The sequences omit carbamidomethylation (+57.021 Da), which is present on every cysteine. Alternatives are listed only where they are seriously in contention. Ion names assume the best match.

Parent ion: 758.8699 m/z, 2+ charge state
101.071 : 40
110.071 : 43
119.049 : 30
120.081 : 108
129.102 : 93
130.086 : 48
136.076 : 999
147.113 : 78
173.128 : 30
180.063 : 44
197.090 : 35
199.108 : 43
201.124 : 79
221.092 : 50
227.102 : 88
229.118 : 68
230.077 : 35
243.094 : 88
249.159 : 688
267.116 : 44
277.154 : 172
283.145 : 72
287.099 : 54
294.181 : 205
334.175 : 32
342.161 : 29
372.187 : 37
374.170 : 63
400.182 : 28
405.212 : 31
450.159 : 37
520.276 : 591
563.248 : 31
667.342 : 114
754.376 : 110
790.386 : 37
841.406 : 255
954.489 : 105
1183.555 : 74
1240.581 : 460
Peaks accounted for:
ion	m/z
y1 +K	147.113
y2 +F	294.181
y4 +PE	520.276
y5 +F	667.342
y6 +S	754.376
y7 +S	841.406
y8 +L	954.489
y11 +GGD	1183.555
y12 +G	1240.581
b2 +LY	277.154
b3 +G	334.175
b6 +GGD	563.248
y1-H2O	129.102
y1-NH3	130.086
y3-H2O	405.212
a2	249.159
LS-CO internal	173.128
PE-CO internal	199.108
LS internal	201.124
YG internal	221.092
PE internal	227.102
DL internal	229.118
GGD internal	230.077
GGGD internal	287.099
FPE internal	374.170
Imm-F	120.081
Imm-Y	136.076
Peptide call: LYGGGDLSSFPEFK (very strong, 99%)
Molecular formula: C71H101N15O22
Monoisotopic mass: 1515.7246 Da
Backbone bonds with an ion: 9 of 13
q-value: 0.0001
Taxon: Danio rerio
Neutral mass: 1515.725 Da

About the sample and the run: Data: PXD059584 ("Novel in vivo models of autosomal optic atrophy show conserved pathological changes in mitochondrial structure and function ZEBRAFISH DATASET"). Sample organism: Danio rerio. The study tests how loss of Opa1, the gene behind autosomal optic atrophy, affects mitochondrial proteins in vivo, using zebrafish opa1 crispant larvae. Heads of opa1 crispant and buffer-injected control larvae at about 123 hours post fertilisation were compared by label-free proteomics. The sample: material: larval heads. Proteins were cut into peptides with trypsin. Instrument = Q Exactive. Where isotope peaks gave a fragment's charge, it was converted to its singly charged m/z.